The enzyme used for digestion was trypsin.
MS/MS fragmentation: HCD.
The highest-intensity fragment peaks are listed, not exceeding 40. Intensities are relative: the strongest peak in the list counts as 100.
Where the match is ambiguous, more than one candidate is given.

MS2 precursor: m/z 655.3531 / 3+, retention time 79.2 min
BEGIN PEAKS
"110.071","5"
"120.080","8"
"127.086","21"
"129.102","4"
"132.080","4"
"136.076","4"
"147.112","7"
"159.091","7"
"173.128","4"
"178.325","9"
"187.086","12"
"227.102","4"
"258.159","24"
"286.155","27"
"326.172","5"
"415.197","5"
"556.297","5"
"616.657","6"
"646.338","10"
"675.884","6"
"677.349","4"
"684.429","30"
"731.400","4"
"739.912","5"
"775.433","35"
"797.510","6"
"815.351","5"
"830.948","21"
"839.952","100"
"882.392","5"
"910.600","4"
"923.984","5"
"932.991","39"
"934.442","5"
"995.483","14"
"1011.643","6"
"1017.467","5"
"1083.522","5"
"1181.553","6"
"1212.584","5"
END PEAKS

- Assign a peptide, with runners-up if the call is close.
  - VWEAQSDHTLIPLDVIK, 0.99

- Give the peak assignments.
  147.112 y1
684.429 y6
797.510 y7
910.600 y8
1011.643 y9
675.884 y12^2
739.912 y13^2
775.433 y14^2
839.952 y15^2
932.991 y16^2
286.155 b2
415.197 b3
129.102 y1-H2O
731.400 y13-NH3^2
830.948 y15-H2O^2
923.984 y16-H2O^2
258.159 a2
326.172 internal PLD
110.071 imm H
159.091 imm W

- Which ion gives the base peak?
  The peak at m/z 839.952 is the ion y15^2, which here means the last 15 residues (EAQSDHTLIPLDVIK), charge 2+.

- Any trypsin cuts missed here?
  Zero.

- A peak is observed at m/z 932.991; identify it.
  m/z 932.991: y16^2, the last 16 residues (WEAQSDHTLIPLDVIK), charge 2+.